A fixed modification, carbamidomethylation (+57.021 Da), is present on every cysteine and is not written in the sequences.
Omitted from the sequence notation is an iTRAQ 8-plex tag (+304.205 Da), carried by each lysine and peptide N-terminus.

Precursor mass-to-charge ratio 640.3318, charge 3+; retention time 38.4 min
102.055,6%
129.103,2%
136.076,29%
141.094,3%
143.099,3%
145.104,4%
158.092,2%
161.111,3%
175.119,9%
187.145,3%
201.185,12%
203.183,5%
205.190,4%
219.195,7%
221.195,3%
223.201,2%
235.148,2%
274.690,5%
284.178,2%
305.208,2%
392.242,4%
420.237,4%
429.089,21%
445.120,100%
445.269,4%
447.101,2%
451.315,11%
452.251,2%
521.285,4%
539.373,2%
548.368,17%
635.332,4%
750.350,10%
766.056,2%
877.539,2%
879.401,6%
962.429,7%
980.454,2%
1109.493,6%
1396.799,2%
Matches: {"SENDETEYVPK": "secure"}
Elemental formula: C69[13C]14H131N19[15N]2O30
Share of listed intensity explained: 36%
Backbone bonds with an ion: 9 of 10
Protein match: Transferrin receptor protein 1 (Tfrc, Q99376)
Precursor neutral mass: 1917.974 Da
Order not fixed by the main ion series: Y8-V9
Interpreted peaks:
102.055  E immonium
136.076  Y immonium
274.690  y2++
305.208  tag ion
392.242  b1
451.315  y1
521.285  b2
548.368  y2
635.332  b3
750.350  b4
879.401  b5
962.429  b6-H2O
980.454  b6
1109.493  b7

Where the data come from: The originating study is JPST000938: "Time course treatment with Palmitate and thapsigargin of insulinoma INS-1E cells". Species of origin: Rattus rattus. Experimental condition: material: INS-1E insulinoma cells; strain: INS-1E. enzyme=trypsin. The mass spectrometer used was LTQ Orbitrap Velos, with HCD as the fragmentation method.